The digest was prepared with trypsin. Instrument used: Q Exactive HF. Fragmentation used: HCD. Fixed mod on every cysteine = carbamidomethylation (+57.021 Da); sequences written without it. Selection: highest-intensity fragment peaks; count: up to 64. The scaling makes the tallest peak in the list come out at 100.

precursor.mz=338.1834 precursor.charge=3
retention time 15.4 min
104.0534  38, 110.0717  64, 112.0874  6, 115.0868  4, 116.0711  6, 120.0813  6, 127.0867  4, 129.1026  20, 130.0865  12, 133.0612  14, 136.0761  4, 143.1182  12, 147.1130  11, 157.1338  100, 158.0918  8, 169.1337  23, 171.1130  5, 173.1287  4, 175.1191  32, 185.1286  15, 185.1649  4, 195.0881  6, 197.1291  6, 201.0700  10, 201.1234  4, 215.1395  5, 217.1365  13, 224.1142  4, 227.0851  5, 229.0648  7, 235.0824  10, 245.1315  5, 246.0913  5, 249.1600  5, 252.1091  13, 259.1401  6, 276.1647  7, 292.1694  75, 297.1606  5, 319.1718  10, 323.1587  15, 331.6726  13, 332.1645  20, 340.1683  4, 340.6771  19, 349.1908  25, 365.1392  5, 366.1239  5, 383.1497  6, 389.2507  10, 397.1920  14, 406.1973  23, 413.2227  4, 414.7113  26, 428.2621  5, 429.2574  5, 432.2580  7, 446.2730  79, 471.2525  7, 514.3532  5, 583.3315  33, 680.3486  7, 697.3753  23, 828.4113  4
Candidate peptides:
1. ALMNHGLTR, 99%
Chemical formula: C42H73N15O12S
Calculated mass: 1011.5284 Da
Intensity explained: 73%
Bond coverage: 8 of 8
Cleavage: one end was not made by the enzyme
Labelled peaks:
104.0534  38 [imm(M)], 110.0717  64 [imm(H)], 112.0874  6 [imm(R-NH3)], 115.0868  4 [?], 116.0711  6 [?], 120.0813  6 [?], 127.0867  4 [?], 129.1026  20 [?], 130.0865  12 [?], 133.0612  14 [?], 136.0761  4 [?], 143.1182  12 [int GL-CO], 147.1130  11 [?], 157.1338  100 [a2], 158.0918  8 [y1-NH3], 169.1337  23 [?], 171.1130  5 [int GL], 173.1287  4 [?], 175.1191  32 [y1], 185.1286  15 [b2], 185.1649  4 [?], 195.0881  6 [int HG], 197.1291  6 [int LT-H2O], 201.0700  10 [?], 201.1234  4 [?], 215.1395  5 [int LT], 217.1365  13 [int LM-CO], 224.1142  4 [int NH-CO], 227.0851  5 [?], 229.0648  7 [?], 235.0824  10 [?], 245.1315  5 [int LM], 246.0913  5 [int MN], 249.1600  5 [?], 252.1091  13 [int NH], 259.1401  6 [y2-NH3], 276.1647  7 [y2], 292.1694  75 [y5²⁺], 297.1606  5 [?], 319.1718  10 [?], 323.1587  15 [?], 331.6726  13 [?], 332.1645  20 [?], 340.1683  4 [?], 340.6771  19 [y6-NH3²⁺], 349.1908  25 [y6²⁺], 365.1392  5 [?], 366.1239  5 [?], 383.1497  6 [int MNH], 389.2507  10 [y3], 397.1920  14 [?], 406.1973  23 [y7-NH3²⁺], 413.2227  4 [?], 414.7113  26 [y7²⁺], 428.2621  5 [y4-H2O], 429.2574  5 [?], 432.2580  7 [?], 446.2730  79 [y4], 471.2525  7 [y8²⁺], 514.3532  5 [?], 583.3315  33 [y5], 680.3486  7 [y6-NH3], 697.3753  23 [y6], 828.4113  4 [y7]